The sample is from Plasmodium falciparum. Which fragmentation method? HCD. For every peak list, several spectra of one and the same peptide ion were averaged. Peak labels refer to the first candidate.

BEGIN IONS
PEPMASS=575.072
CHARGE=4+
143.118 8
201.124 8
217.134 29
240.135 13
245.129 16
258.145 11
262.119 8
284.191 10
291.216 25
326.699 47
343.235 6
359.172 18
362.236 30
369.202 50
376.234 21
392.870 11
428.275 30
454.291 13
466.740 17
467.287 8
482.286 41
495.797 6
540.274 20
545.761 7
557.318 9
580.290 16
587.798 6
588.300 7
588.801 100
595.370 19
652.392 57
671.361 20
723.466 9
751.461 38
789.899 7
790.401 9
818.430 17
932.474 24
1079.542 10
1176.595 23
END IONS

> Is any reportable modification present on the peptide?
Yes, the following: an iTRAQ 4-plex tag on the N-terminus and an iTRAQ 4-plex tag on K18.

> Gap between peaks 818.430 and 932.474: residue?
The gap amounts to 114.044; the matching residue is asparagine (N) at residue mass 114.043.

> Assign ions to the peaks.
291.216 y(1); 428.275 y(2); 557.318 y(3); 671.361 y(4); 818.430 y(5); 932.474 y(6); 466.740 y(6)++; 1079.542 y(7); 540.274 y(7)++; 1176.595 y(8); 588.801 y(8)++; 392.870 y(8)+++; 369.202 b(2); 482.286 b(3); 595.370 b(4); 652.392 b(5); 326.699 b(5)++; 751.461 b(6); 376.234 b(6)++; 580.290 y(8)-NH3++; 467.287 b(8)-H2O++; 495.797 b(9)-H2O++; 454.291 a(3); 723.466 a(6); 201.124 internal-IS; 217.134 internal-PF-CO; 240.135 internal-ISG-H2O; 245.129 internal-PF; 258.145 internal-ISG; 262.119 internal-FN; 359.172 internal-PFN

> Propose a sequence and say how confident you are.
(+144.10)-SHIIGVISGIPFNFNEHK(+144.10) - 99%

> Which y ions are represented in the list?
y1, y2, y3, y4, y5, y6, y7 and y8.

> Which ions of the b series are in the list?
b2, b3, b4, b5 and b6.

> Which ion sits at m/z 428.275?
The ion observed at m/z 428.275 is y(2). It represents the last 2 residues (HK), charge 1+.